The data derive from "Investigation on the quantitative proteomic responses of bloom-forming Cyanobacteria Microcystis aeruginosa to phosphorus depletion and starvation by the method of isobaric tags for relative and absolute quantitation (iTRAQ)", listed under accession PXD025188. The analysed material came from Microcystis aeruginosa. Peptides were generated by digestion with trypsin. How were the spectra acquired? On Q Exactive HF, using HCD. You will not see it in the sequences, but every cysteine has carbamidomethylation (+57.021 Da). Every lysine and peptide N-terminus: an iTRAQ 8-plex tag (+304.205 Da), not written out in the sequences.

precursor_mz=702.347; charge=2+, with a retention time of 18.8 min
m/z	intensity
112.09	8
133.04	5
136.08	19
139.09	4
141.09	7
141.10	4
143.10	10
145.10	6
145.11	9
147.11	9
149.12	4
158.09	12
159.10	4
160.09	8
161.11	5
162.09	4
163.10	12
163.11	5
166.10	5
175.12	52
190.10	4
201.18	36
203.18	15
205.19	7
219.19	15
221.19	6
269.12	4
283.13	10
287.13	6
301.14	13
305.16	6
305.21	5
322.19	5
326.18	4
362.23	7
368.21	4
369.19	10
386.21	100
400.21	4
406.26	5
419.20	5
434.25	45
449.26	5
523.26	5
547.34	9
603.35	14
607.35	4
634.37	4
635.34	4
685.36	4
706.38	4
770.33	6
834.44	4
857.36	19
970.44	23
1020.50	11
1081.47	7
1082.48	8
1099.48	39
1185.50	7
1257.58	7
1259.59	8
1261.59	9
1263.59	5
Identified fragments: 175.12 = y1, 322.19 = y2, 523.26 = y4, 770.33 = y6, 857.36 = y7, 970.44 = y8, 434.25 = b1, 547.34 = b2, 634.37 = b3, 158.09 = y1-NH3, 305.16 = y2-NH3, 419.20 = y3-NH3, 406.26 = a1, 112.09 = imm. R-NH3, 133.04 = imm. C(cam), 305.21 = cleaved tag
Top hit: EISSCSNFR, 99%
PTMs: only the fixed ones
Calculated mass: 1402.6818 Da
Matched intensity: 30%
Bonds covered: 6 of 8
Measured neutral mass: 1402.679 Da
Order not shown by the fragments: S4-C5, S6-N7